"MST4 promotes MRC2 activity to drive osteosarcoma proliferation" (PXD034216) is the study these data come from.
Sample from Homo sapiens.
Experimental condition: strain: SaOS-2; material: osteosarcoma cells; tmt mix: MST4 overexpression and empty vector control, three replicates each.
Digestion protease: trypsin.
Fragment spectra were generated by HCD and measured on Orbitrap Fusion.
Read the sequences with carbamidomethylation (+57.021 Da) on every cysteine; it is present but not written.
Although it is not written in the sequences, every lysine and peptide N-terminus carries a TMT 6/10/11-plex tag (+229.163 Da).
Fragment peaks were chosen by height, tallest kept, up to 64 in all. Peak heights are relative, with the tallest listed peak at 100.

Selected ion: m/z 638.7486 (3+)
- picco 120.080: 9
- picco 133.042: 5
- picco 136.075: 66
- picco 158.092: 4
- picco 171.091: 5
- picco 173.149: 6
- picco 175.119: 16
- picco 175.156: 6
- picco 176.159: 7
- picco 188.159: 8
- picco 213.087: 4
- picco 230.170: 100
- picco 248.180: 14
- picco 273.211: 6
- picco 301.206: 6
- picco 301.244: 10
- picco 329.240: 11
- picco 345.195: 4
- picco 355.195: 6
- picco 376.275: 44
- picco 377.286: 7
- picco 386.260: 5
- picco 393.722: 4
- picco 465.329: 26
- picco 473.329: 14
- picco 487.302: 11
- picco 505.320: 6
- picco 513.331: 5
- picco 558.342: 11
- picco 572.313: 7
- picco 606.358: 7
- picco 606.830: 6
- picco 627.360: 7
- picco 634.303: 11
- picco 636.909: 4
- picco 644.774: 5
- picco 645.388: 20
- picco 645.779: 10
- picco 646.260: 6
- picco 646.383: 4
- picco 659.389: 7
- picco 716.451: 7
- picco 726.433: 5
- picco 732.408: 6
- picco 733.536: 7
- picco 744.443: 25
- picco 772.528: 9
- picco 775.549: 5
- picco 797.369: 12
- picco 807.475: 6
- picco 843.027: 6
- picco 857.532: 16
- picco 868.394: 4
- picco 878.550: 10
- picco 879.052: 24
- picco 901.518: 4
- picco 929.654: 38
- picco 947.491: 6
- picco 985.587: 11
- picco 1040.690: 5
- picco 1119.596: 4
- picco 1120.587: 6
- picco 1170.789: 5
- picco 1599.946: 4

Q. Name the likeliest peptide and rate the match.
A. VGTASVLQPVKK
Conf.: 99%
Also possible: none close

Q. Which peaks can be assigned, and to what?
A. 230.17: tag ion, 301.24: a1, 329.24: b1, 376.28: y1, 386.26: b2, 465.33: y4(2+), 487.30: b3, 558.34: b4, 627.36: b5-H2O, 645.39: b5, 716.45: a6, 726.43: b6-H2O, 733.54: y2, 744.44: b6, 857.53: b7, 929.65: y4, 985.59: b8, 1040.69: y5-NH3, 1170.79: y6